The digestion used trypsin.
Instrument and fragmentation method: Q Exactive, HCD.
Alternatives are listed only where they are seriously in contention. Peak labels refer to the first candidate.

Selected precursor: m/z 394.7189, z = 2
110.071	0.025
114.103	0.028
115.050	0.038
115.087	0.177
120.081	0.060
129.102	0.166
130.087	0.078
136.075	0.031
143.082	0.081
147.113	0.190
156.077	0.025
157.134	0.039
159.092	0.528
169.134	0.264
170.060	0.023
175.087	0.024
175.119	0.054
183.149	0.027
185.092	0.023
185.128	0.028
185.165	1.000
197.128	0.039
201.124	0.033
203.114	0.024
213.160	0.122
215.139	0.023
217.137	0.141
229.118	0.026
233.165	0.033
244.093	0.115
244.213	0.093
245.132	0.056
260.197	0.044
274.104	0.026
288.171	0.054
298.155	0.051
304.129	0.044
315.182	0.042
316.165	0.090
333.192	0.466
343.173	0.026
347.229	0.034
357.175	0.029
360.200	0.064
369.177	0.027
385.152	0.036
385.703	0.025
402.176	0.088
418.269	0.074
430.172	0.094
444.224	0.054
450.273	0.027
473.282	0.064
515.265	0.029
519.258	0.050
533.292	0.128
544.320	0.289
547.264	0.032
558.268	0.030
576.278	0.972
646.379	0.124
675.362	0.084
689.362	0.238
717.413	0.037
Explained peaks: a2 (185.165); y5 (576.278); Imm-W (159.092); y2 (333.192); y6 (689.362); y1 (147.113); y1-H2O (129.102); b2 (213.160); internal GGE (244.093); internal GGEW (430.172); y2-NH3 (316.165); y1-NH3 (130.087); y3-H2O (444.224); y4 (519.258); y2-H2O (315.182); internal GG (115.050); y5-H2O (558.268); internal IGGE (357.175)
First choice: VIGGEWK
ID confidence: good, 95%
PTMs: none; Chemical formula: C37H57N9O10; Monoisotopic mass: 787.4228 Da; Precursor error: +0.5 ppm; Order taken from the database: G4-E5